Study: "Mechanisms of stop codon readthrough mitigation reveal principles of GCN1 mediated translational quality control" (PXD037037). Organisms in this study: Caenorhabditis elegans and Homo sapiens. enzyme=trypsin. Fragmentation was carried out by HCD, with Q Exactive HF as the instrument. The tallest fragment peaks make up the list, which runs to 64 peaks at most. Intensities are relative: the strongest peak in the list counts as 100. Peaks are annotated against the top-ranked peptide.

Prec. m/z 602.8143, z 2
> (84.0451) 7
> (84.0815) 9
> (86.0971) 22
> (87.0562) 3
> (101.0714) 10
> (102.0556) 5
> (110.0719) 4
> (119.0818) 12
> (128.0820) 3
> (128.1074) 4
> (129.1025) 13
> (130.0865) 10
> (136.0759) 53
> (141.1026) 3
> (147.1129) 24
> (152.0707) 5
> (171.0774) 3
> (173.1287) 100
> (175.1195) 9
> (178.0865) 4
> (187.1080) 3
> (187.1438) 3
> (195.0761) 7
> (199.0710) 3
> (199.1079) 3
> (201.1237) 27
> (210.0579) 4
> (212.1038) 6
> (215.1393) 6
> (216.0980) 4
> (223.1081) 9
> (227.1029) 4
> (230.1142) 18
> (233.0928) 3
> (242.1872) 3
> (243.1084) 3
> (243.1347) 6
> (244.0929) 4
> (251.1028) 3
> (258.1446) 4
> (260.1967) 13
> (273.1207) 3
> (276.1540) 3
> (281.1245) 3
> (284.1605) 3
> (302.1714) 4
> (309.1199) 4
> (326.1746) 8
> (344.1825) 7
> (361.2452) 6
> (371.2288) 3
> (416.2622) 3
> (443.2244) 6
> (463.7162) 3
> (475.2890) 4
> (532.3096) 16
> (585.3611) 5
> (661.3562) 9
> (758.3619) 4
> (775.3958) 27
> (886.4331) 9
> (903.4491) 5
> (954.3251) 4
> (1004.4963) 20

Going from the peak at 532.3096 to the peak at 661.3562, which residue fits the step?
The gap equals 129.0466 and corresponds to glutamate (E), which has a residue mass of 129.0426.

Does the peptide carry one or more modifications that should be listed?
No reportable modification.

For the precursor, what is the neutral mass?
Using (m/z − 1.00728) × 2, the mass is 1203.614 Da.

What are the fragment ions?
| m/z | ion |
|---|---|
| 147.1129 | y1 |
| 260.1967 | y2 |
| 475.2890 | y4 |
| 532.3096 | y5 |
| 661.3562 | y6 |
| 775.3958 | y7 |
| 903.4491 | y8 |
| 1004.4963 | y9 |
| 201.1237 | b2 |
| 302.1714 | b3 |
| 129.1025 | y1-H2O |
| 130.0865 | y1-NH3 |
| 242.1872 | y2-H2O |
| 371.2288 | y3-NH3 |
| 258.1446 | y5-NH3 2+ |
| 758.3619 | y7-NH3 |
| 886.4331 | y8-NH3 |
| 443.2244 | y8-H2O 2+ |
| 284.1605 | b3-H2O |
| 173.1287 | a2 |
| 187.1438 | IT-CO internal |
| 212.1038 | TQ-H2O internal |
| 215.1393 | IT internal |
| 216.0980 | SQ internal |
| 230.1142 | TQ internal |
| 243.1084 | QN internal |
| 244.0929 | NE internal |
| 273.1207 | GSQ internal |
| 84.0451 | imm. E-H2O |
| 84.0815 | imm. K-NH3 |
| 86.0971 | imm. L/I |
| 87.0562 | imm. N |
| 101.0714 | imm. Q |
| 102.0556 | imm. E |

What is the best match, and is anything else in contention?
SITQNEGSQLK
Probability correct: 0.99
Other candidates: none

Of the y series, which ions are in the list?
y1, y2, y4, y5, y6, y7, y8 and y9.

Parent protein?
Small nuclear ribonucleoprotein associated homolog 13 (snu-13, Q21568, Caenorhabditis elegans), residues 103 to 113.